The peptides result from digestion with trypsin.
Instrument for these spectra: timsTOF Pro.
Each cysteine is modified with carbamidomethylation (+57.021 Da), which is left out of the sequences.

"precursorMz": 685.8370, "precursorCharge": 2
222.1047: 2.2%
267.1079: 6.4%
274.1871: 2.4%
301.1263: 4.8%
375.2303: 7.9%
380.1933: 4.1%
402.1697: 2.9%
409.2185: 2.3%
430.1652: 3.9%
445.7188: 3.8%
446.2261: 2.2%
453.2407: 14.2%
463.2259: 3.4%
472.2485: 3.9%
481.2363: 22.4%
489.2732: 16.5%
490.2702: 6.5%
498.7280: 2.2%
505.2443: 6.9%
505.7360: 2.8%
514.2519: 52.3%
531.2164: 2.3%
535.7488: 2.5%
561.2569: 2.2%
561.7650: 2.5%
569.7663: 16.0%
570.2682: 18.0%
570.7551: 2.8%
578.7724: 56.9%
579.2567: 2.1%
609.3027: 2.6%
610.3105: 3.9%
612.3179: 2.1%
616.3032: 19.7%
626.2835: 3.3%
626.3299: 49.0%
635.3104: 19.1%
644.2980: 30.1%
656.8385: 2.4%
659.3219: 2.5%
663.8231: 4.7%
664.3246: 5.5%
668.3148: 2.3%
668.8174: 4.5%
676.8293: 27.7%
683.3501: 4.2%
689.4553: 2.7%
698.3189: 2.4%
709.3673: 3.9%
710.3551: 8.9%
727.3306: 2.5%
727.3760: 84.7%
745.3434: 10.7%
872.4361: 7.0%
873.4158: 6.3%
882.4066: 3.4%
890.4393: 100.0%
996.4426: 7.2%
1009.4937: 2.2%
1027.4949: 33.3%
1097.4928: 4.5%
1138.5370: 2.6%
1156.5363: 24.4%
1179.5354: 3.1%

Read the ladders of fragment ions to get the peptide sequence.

The precursor sits at m/z 685.8370 with charge 2+, so the neutral mass is 1369.659 Da.

Start at 19.018 (water plus a proton) and follow the y series from the C-terminus:
y2 274.1871: +255.1693 = possibly R + V (order not shown)
y3 375.2303: +101.0432 = T
y4 489.2732: +114.0429 = N
y5 626.3299: +137.0567 = H
y6 727.3760: +101.0461 = T
y7 890.4393: +163.0633 = Y
y8 1027.4949: +137.0556 = H
y9 1156.5363: +129.0414 = E
Last y -> MH+ (whole peptide): 214.13 = possibly L/I + T (order not shown)

b ladder, read from the N-terminal end, beginning with a proton (1.007):
b(n) 481.2363: +480.2290 = an unresolved gap
b(n) 644.2980: +163.0617 = Y
b(n) 745.3434: +101.0454 = T
b(n) 882.4066: +137.0632 = H
b(n) 996.4426: +114.0360 = N
b(n) 1097.4928: +101.0502 = T
Step from the last b ion to MH+ less water: 255.16 = possibly R + V (order not shown)

Partial sequence: <214.13>EHYTHNT<255.1693>.

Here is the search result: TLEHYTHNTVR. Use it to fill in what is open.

TL weighs 214.132, for the gap of 214.13.
VR weighs 255.170, for the gap of 255.1693.
Calculated mass 1369.674 Da; observed 1369.659 Da.

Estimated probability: 99%
Matched peaks:
274.1871 y2
375.2303 y3
489.2732 y4
626.3299 y5
727.3760 y6
890.4393 y7
445.7188 y7^2
1027.4949 y8
514.2519 y8^2
1156.5363 y9
578.7724 y9^2
635.3104 y10^2
481.2363 b4
644.2980 b5
745.3434 b6
882.4066 b7
996.4426 b8
498.7280 b8^2
1097.4928 b9
472.2485 y4-NH3
609.3027 y5-NH3
709.3673 y6-H2O
710.3551 y6-NH3
872.4361 y7-H2O
873.4158 y7-NH3
1009.4937 y8-H2O
505.2443 y8-H2O^2
505.7360 y8-NH3^2
1138.5370 y9-H2O
569.7663 y9-H2O^2
463.2259 b4-H2O
626.2835 b5-H2O
727.3306 b6-H2O
1179.5354 b10-NH3
453.2407 a4
616.3032 a5
676.8293 parent-H2O^2
267.1079 int EH
301.1263 int HY
402.1697 int HYT
430.1652 int EHY
531.2164 int EHYT
570.2682 y9-H2O^2 13C